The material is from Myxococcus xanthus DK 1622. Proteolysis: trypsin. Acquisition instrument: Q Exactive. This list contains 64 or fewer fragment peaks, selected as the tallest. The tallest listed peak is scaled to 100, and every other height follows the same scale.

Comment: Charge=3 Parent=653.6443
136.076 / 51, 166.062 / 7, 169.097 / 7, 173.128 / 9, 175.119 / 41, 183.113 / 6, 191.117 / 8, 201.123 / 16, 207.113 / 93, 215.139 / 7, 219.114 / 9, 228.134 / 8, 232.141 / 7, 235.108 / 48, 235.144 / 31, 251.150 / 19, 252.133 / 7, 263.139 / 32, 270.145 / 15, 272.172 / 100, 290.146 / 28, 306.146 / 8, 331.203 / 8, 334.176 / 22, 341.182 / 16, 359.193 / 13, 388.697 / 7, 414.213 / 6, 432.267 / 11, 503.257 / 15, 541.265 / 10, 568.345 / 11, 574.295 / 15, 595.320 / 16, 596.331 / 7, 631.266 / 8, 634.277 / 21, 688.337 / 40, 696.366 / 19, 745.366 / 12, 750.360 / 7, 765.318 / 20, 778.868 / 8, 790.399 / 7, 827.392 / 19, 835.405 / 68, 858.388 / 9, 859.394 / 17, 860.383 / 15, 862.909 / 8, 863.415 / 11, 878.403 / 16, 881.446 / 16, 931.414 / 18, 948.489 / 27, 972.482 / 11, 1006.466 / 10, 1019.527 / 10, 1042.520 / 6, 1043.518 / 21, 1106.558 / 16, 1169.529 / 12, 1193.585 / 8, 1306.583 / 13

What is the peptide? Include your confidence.
SFAPHLHYQLMTQDDR, firm, 99%

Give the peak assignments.
| m/z | ion |
|---|---|
| 175.119 | y1 |
| 290.146 | y2 |
| 634.277 | y5 |
| 765.318 | y6 |
| 878.403 | y7 |
| 1006.466 | y8 |
| 1169.529 | y9 |
| 1306.583 | y10 |
| 778.868 | y12++ |
| 827.392 | y13++ |
| 862.909 | y14++ |
| 235.108 | b2 |
| 306.146 | b3 |
| 790.399 | b7 |
| 541.265 | b9++ |
| 207.113 | a2 |
| 169.097 | int(AP) |
| 191.117 | int(FA-CO) |
| 219.114 | int(FA) |
| 251.150 | int(HL) |
| 414.213 | int(LHY) |
| 136.076 | imm Y |
| 863.415 | y14++ 13C |

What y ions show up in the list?
y1, y2, y5, y6, y7, y8, y9, y10, y12, y13 and y14.

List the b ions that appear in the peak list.
b2, b3, b7 and b9.